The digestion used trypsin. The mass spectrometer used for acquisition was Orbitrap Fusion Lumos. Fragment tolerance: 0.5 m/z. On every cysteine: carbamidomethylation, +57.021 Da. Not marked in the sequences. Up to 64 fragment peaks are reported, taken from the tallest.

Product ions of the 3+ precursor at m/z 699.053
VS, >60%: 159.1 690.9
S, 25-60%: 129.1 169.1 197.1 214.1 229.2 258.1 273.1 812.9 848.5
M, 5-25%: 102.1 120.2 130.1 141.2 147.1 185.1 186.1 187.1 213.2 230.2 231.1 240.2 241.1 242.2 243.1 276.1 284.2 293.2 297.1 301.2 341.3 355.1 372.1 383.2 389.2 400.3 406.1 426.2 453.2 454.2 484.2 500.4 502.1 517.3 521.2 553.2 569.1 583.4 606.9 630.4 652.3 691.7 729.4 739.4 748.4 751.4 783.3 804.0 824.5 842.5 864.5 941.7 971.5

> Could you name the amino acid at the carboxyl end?
Lysine, i.e. K.

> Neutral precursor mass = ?
Taking the proton mass 1.00728 off the m/z and then multiplying by 3 gives 2094.137 Da.

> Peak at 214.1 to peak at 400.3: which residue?
The difference is 186.2, which corresponds to tryptophan (W), residue mass 186.1.

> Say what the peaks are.
147.1 y1
276.1 y2
389.2 y3
517.3 y4
630.4 y5
729.4 y6
842.5 y7
971.5 y8
606.9 y10^2
690.9 y12^2
748.4 y13^2
812.9 y14^2
848.5 y15^2
941.7 y16^2
214.1 b2
400.3 b3
129.1 y1-18
258.1 y2-18
824.5 y7-18
739.4 y13-18^2
197.1 b2-17
383.2 b3-17
453.2 b4-18
454.2 b4-17
186.1 a2
159.1 immonium W

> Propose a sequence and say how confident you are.
#1 VNWAEDPALKEIVLQLEK	confident